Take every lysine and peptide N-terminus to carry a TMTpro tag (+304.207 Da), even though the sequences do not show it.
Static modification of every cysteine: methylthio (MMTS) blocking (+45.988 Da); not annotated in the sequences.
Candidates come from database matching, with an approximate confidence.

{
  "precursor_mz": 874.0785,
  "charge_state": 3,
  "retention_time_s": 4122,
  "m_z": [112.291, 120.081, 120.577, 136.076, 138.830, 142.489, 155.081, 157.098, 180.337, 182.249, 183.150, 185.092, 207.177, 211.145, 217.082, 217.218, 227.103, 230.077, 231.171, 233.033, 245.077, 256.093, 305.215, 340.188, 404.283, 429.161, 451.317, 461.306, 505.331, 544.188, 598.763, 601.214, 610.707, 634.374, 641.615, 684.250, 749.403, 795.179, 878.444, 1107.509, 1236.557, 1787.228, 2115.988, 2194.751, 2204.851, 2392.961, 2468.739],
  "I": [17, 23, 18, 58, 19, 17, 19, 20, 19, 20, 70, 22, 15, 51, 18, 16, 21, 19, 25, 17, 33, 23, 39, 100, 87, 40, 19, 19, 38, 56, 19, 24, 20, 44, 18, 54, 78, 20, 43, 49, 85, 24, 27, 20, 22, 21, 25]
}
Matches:
1. VTEDENDEPIEIPSEDDGTVL - fairly high, 90%
Calculated monoisotopic mass: 2619.2248 Da
Mass error: -4.2 ppm
Matched intensity: 46%
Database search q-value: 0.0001
From protein: TAR DNA-binding protein 43 (TARDBP, Q13148)
Cleavage: one end was not made by the enzyme
Order not fixed by the main ion series: N6-D7, P9-T19, V20-L21
Fragment annotation: y2 231.171, intact tag 305.215, int(EPI) 340.188, b1 404.283, int(PSED) 429.161, b2 505.331, int(PSEDD) 544.188, int(PSEDDG) 601.214, b3 634.374, b4 749.403, b5 878.444, b7 1107.509, b8 1236.557

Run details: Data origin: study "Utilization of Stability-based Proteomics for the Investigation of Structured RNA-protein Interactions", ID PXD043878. The sample originates from Homo sapiens. Sample details: strain: LNCaP; material: nuclear lysate. Enzyme: trypsin. Data were collected with HCD fragmentation on Orbitrap Exploris 480.